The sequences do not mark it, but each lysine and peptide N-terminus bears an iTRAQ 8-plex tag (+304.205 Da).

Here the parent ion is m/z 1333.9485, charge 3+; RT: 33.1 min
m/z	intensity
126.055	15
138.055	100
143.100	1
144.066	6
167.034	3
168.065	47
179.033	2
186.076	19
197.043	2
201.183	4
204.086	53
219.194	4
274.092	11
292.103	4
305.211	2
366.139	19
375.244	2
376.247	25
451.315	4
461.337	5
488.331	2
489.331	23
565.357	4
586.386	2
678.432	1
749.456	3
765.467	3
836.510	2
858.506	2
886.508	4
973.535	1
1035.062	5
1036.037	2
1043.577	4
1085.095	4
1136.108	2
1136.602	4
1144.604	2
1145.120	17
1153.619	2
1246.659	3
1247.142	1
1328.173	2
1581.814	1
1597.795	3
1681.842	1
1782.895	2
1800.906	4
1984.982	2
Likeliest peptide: AIPYHSYN[+1913.6770]ASINK
Chance of being right: 90%
Runners-up: none found
Modified residues: an N-glycan of composition HexNAc4Hex5NeuAc1 on N8; Formula: C154[13C]14H267N29[15N]2O79; Mass error: -0.1 ppm; Share of listed intensity explained: 84%; Bonds covered: 12 of 12; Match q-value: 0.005; Measured neutral mass: 3998.824 Da
Fragment matches: y1 = 451.315, y2 = 565.357, y3 = 678.432, y4 = 765.467, y5 = 836.510, b1 = 376.247, b2 = 489.331, b3 = 586.386, b4 = 749.456, b5 = 886.508, b6 = 973.535, b7 = 1136.602, a2 = 461.337, a5 = 858.506, oxonium HexNAc fragment = 138.055, oxonium HexNAc fragment = 144.066, oxonium HexNAc-2H2O = 168.065, oxonium HexNAc-H2O = 186.076, oxonium HexNAc = 204.086, oxonium NeuAc-H2O = 274.092, oxonium NeuAc = 292.103, oxonium HexHexNAc = 366.139, Y0++ = 1043.577, Y1++ = 1145.120, Y2++ = 1246.659, tag ion = 305.211

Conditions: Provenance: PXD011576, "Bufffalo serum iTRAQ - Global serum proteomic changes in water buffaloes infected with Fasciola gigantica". Sample source (organism): Bos taurus. Sample details: material: serum; extract: abundant protein depletion (ProteoMiner), tryptic peptides. Proteins were cut into peptides with trypsin. Instrument and fragmentation method: LTQ Orbitrap, HCD.